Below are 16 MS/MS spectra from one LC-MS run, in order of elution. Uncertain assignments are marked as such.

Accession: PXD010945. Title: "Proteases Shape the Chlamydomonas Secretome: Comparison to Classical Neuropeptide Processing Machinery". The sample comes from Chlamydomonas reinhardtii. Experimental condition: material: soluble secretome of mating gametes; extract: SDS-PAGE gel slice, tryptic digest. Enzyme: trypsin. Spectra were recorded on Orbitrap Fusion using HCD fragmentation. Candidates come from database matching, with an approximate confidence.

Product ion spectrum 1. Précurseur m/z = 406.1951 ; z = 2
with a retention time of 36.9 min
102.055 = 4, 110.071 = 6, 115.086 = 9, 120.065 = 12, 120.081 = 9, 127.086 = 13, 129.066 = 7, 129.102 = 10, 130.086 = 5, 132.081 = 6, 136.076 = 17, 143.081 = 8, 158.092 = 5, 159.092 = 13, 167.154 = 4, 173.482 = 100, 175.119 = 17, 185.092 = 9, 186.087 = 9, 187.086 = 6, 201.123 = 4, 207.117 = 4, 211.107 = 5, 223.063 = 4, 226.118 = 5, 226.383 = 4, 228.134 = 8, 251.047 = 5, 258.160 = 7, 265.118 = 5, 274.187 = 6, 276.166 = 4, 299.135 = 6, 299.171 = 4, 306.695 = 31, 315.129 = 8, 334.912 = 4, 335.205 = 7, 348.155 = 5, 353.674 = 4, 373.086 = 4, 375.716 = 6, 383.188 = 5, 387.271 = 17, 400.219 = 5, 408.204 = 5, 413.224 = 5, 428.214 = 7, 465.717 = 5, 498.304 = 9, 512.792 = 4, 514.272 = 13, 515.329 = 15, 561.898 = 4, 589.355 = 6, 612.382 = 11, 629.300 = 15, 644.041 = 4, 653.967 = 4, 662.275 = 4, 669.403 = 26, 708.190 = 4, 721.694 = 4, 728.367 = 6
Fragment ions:
120.065,y1
228.134,b2
299.171,b3
428.214,b4
102.055,y1-H2O
211.107,b2-NH3
400.219,a4
136.076,imm(Y)
Likeliest peptide: INAEYTT (45%)
Further peaks fit a co-eluting peptide: AAGPQLVR, 2+, precursor 406.24. Ions: b2 143.081, y1 175.119, y2 274.187, y3 387.271, y4 515.329, y5 612.382, y6 669.403

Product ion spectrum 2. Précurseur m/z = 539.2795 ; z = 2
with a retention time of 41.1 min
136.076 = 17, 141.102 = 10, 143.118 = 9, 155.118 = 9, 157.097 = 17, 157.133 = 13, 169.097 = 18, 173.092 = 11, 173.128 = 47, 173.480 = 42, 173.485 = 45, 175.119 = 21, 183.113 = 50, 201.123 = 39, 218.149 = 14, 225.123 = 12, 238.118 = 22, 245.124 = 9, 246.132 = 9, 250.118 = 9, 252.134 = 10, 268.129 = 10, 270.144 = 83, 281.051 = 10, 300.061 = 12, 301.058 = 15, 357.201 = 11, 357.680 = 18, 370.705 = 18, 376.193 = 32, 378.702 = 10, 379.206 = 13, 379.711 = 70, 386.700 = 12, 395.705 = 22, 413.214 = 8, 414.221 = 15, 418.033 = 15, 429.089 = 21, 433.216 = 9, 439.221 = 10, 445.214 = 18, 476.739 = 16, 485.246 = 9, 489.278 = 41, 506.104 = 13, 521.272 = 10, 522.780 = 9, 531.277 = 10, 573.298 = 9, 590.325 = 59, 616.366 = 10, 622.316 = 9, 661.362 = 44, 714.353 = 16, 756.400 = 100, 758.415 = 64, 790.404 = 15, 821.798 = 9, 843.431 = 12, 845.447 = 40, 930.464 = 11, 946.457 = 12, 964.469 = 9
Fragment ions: no ion series assigned
Likeliest peptide: not identified

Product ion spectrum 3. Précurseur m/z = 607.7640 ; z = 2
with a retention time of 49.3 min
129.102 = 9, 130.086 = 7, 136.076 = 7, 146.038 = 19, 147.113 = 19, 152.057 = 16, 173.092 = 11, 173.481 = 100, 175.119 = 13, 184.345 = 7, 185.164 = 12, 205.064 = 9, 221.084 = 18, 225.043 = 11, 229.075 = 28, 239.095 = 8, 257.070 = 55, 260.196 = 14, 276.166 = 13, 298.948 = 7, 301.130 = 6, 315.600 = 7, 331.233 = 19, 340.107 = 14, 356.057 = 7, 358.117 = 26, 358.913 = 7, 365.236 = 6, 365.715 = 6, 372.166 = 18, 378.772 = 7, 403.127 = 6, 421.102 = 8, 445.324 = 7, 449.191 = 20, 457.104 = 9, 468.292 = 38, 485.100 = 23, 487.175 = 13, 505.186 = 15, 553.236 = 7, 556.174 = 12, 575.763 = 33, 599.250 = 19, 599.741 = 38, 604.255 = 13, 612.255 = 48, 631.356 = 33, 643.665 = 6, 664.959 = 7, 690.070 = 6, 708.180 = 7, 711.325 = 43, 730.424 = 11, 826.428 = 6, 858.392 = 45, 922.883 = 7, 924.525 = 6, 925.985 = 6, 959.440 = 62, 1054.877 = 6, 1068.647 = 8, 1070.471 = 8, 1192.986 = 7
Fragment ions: no ion series assigned
Likeliest peptide: no confident match

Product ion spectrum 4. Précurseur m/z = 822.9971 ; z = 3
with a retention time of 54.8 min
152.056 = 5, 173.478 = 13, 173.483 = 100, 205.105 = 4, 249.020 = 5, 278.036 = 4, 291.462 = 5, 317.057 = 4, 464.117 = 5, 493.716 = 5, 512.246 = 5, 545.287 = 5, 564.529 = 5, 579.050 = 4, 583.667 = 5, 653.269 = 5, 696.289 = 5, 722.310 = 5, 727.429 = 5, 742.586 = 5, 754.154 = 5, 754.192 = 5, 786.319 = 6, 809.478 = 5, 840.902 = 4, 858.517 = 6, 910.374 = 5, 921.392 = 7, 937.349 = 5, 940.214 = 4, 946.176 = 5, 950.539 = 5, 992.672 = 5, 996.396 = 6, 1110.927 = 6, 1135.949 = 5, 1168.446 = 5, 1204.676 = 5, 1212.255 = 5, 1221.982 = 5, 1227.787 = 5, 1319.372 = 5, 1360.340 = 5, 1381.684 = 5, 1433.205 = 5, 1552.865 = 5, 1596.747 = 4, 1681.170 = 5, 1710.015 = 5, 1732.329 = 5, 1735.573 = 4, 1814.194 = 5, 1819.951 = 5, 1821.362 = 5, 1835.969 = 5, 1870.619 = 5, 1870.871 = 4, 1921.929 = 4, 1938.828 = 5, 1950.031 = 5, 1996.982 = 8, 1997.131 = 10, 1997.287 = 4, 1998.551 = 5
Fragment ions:
921.392,b7
910.374,b16++
996.396,b18++
1110.927,b21++
1168.446,b22++
Likeliest peptide: IREDEYDPERDGDGDGGDGGDDI (60%)

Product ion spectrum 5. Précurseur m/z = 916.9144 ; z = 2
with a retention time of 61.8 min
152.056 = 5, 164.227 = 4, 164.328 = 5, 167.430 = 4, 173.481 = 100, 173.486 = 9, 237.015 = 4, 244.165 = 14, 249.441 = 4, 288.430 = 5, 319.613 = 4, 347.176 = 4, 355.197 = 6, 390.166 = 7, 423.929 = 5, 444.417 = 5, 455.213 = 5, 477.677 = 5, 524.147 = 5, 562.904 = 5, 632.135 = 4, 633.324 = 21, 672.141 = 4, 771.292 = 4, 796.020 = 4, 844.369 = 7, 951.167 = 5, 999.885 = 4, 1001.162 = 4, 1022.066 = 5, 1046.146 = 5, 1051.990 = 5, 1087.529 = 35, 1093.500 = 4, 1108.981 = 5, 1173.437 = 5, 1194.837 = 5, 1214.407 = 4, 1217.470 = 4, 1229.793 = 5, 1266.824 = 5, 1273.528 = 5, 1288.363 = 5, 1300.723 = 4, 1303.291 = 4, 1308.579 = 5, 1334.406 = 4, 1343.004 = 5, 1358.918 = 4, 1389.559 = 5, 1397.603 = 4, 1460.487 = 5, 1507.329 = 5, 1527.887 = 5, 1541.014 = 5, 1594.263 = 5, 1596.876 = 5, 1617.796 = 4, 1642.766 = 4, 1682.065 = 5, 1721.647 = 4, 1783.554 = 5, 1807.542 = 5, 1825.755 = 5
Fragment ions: no ion series assigned
Likeliest peptide: unidentified

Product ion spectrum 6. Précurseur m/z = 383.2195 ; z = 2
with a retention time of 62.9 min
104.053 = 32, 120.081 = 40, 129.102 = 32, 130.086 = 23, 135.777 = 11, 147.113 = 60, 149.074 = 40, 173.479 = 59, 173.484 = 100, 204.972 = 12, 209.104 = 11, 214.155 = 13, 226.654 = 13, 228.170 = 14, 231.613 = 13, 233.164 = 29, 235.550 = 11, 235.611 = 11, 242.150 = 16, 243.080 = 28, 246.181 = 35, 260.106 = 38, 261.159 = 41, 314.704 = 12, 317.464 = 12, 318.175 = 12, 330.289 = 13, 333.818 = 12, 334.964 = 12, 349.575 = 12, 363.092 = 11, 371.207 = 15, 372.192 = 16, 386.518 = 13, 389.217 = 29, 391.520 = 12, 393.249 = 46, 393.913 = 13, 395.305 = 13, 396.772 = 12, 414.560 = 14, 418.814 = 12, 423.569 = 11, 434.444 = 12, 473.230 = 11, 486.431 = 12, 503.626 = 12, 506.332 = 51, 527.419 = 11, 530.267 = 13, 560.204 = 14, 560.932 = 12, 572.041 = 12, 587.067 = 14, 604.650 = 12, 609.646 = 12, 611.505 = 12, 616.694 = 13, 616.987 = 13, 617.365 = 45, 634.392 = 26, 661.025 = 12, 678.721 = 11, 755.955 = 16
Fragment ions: no ion series assigned
Likeliest peptide: unknown

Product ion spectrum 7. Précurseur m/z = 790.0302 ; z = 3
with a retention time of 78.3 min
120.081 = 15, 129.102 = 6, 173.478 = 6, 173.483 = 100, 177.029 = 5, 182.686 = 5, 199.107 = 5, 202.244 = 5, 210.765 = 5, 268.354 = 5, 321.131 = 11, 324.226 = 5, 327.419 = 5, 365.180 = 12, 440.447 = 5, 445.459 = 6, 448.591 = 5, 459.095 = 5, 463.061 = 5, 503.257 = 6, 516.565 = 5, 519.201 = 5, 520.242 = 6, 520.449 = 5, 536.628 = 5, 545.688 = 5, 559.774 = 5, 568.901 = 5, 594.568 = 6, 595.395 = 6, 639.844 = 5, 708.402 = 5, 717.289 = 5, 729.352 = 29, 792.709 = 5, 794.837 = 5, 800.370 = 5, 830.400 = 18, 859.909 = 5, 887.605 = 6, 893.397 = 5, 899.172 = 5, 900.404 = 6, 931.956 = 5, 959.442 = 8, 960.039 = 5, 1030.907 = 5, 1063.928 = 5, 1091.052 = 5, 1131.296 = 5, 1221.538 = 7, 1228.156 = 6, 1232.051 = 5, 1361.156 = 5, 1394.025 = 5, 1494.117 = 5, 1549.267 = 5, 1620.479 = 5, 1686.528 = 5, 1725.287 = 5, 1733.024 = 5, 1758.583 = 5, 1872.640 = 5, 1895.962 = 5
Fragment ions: no ion series assigned
Likeliest peptide: unassigned
Some peaks fit a peptide that may have been co-isolated: SDNKPTGEAFVDFETPEEAQR, 3+, precursor 789.70. Ions: y4 503.257, y6 729.352, y7 830.400, b9 900.404, y8 959.442, y10 1221.538

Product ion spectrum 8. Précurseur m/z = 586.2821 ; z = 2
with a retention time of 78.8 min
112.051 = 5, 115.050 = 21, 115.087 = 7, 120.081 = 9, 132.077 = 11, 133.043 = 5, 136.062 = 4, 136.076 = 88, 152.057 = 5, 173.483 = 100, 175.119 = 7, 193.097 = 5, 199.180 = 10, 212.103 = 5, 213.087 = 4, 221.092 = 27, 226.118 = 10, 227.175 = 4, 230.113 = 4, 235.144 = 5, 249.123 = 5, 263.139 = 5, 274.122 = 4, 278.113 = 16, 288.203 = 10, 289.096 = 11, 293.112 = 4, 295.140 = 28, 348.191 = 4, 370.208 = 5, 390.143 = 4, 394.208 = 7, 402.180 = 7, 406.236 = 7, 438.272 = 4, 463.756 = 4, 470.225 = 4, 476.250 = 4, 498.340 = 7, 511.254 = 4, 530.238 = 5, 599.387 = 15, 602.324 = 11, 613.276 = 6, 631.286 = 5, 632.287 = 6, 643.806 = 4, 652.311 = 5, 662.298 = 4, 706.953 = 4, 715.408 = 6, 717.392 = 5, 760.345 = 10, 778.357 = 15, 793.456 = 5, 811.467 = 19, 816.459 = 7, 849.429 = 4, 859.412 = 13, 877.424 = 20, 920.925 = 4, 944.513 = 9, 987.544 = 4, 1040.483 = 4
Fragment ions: no ion series assigned
Likeliest peptide: unknown

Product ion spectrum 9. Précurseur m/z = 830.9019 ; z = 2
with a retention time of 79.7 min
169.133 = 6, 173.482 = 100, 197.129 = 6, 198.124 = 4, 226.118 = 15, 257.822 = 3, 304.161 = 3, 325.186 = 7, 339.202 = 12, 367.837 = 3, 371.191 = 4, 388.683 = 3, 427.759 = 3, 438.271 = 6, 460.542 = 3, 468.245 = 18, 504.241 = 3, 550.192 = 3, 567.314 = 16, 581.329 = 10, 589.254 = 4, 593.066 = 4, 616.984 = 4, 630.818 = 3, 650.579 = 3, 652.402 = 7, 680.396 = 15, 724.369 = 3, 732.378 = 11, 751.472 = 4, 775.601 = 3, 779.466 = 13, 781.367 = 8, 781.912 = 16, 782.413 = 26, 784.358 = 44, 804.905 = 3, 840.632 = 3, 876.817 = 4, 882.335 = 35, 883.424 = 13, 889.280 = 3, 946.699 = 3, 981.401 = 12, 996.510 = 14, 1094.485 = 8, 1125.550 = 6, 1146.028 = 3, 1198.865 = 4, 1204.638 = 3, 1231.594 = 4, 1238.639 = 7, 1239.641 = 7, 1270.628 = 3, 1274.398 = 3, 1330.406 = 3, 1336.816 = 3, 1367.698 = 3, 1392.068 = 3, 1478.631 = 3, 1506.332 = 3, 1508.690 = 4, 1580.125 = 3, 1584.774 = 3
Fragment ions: no ion series assigned
Likeliest peptide: no peptide assigned

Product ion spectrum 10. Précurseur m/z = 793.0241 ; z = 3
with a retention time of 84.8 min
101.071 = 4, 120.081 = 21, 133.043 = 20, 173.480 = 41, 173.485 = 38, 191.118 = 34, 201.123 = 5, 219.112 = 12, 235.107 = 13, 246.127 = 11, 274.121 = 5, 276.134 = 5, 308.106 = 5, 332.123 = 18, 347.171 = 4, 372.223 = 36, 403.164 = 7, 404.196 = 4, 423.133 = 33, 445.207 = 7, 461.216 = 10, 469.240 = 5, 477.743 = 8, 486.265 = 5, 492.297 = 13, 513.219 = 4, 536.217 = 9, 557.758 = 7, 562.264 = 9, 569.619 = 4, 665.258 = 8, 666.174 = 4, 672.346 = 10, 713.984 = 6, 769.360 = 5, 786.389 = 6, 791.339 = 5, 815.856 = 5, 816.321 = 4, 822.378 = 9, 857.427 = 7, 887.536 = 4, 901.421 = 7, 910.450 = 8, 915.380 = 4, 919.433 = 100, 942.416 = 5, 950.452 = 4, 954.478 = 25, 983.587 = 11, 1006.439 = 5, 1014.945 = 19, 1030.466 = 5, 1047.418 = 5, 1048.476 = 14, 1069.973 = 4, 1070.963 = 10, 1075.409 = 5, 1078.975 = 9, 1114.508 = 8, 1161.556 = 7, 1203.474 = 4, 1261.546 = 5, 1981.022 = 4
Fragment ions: no ion series assigned
Likeliest peptide: unassigned
Some peaks fit a peptide that may have been co-isolated: AFQFTDEHGEVC[Carbamidomethyl]PANWNPGAK, 3+, precursor 792.36. Ions: b2 219.112, b3 347.171, y4 372.223, y5 486.265, y6 672.346, y7 786.389, y8 857.427, y9 954.478, y10 1114.508, b11 1261.546

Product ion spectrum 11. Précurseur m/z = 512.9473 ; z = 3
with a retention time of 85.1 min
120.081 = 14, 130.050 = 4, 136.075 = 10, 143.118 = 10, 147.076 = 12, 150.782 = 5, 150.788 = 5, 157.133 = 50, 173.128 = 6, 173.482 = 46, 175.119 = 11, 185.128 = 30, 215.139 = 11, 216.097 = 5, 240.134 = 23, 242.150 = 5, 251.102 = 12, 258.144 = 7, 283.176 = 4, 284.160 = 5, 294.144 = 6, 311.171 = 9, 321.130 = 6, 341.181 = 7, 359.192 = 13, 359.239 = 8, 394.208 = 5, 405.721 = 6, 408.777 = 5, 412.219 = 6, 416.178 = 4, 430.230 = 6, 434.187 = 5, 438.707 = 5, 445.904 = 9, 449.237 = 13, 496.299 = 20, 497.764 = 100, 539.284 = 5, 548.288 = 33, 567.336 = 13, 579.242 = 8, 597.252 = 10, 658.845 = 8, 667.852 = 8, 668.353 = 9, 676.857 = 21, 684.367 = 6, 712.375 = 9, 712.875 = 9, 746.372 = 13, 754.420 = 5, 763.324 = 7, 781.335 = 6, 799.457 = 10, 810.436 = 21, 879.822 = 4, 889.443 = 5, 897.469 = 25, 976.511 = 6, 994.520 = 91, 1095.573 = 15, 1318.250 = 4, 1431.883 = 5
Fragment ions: no ion series assigned
Likeliest peptide: not identified

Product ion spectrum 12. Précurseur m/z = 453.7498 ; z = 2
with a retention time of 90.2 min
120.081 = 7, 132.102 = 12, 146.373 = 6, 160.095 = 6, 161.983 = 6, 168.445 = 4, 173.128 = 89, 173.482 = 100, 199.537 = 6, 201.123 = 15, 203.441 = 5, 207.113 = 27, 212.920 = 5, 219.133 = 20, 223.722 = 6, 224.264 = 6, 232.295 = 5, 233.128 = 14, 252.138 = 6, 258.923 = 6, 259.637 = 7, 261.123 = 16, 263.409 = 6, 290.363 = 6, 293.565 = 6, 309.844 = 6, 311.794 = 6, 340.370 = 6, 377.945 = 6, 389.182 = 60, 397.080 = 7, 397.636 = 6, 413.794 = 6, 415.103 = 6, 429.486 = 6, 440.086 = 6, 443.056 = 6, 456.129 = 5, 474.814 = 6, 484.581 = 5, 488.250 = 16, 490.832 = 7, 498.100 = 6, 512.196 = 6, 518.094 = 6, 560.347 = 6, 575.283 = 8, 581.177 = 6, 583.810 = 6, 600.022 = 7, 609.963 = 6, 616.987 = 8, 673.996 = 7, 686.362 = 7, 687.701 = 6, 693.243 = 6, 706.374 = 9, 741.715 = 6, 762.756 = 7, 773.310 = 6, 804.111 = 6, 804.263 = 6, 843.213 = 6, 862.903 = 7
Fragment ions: no ion series assigned
Likeliest peptide: unidentified

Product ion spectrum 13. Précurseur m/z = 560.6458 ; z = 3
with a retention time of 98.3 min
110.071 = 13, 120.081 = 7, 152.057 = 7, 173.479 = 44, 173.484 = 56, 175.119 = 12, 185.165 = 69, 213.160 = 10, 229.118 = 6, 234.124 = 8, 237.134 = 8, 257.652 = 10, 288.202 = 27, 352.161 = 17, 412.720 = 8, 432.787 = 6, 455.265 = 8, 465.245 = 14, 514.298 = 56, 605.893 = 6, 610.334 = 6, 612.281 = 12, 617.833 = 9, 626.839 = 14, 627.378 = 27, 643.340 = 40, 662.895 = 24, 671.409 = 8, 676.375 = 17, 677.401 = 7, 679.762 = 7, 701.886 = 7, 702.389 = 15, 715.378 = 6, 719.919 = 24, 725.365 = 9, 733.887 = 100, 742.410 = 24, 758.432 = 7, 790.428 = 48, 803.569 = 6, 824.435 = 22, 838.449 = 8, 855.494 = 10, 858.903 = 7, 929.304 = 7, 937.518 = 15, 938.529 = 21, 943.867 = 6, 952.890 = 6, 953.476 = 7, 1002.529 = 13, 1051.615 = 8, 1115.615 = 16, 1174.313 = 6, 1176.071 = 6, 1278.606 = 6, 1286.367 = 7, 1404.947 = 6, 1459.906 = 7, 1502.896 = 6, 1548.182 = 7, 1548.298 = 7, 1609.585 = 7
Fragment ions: no ion series assigned
Likeliest peptide: unassigned
Some peaks fit a peptide that may have been co-isolated: VLDVHLM[Oxidation]IVEPELR, 3+, precursor 560.31. Ions: y1 175.119, b2 213.160, y2 288.202, y4 514.298, y5 643.340, b6 677.401, y6 742.410, b7 824.435, y7 855.494, b8 937.518, y8 1002.529, y9 1115.615

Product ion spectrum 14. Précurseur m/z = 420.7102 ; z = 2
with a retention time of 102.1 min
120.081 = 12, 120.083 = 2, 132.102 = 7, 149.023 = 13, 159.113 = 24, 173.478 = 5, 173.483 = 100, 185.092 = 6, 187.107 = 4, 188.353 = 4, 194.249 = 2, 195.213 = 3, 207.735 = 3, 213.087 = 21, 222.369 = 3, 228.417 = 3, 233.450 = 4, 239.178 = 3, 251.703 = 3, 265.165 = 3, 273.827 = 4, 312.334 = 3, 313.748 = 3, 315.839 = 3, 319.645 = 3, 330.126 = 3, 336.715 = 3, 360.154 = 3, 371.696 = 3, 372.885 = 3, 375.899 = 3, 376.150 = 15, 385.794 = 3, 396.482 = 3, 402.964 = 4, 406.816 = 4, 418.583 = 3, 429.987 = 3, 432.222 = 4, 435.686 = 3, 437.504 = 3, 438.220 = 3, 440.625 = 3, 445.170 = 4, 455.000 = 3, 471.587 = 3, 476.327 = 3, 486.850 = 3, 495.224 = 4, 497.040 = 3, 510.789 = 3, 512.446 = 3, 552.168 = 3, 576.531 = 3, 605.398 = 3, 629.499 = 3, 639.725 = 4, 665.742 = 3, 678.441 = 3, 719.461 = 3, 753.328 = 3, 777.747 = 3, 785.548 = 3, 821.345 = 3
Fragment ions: no ion series assigned
Likeliest peptide: not identified

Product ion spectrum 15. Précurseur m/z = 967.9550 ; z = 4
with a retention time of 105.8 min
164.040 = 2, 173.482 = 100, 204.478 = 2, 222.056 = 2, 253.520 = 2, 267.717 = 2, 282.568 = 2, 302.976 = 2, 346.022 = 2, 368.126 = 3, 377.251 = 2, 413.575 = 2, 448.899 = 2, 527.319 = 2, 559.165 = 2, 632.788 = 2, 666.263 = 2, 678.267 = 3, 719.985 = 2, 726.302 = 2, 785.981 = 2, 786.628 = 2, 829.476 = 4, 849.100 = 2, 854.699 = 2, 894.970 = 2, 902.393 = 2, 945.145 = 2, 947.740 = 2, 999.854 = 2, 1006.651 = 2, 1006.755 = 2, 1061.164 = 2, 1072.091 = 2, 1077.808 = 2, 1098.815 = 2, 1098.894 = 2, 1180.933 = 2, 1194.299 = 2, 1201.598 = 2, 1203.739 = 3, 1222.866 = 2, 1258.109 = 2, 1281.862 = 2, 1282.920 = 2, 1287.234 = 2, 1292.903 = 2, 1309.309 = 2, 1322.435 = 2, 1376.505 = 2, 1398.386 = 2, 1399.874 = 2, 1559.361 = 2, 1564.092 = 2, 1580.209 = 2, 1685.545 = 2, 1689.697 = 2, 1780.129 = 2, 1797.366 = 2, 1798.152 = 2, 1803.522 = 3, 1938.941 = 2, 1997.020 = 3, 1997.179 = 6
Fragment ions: no ion series assigned
Likeliest peptide: no confident match

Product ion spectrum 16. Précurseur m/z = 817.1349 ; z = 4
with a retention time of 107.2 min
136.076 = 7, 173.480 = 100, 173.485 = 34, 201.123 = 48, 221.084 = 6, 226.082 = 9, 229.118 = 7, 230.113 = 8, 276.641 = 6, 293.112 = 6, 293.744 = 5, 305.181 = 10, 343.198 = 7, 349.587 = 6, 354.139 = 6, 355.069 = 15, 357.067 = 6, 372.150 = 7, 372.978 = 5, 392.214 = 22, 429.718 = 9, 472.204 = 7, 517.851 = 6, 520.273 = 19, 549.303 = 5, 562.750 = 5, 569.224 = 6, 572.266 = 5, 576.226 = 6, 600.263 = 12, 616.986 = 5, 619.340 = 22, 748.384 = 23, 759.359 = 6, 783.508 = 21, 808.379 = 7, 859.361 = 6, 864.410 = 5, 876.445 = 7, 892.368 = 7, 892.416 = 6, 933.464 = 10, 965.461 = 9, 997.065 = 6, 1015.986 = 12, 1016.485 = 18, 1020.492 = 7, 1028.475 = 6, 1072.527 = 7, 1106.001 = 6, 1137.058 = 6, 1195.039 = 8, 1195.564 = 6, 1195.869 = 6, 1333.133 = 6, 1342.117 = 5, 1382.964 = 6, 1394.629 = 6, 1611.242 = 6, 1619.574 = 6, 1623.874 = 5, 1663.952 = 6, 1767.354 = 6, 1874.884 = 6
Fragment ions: no ion series assigned
Likeliest peptide: no peptide assigned
Some peaks fit a peptide that may have been co-isolated: DIENQYETQITQIEHEVSSSGQEVQSSAK, 4+, precursor 816.88. Ions: b2 229.118, y3 305.181, y4 392.214, b4 472.204, y5 520.273, b5 600.263, y6 619.340, y7 748.384, y8 876.445, b7 892.368, y9 933.464, y10 1020.492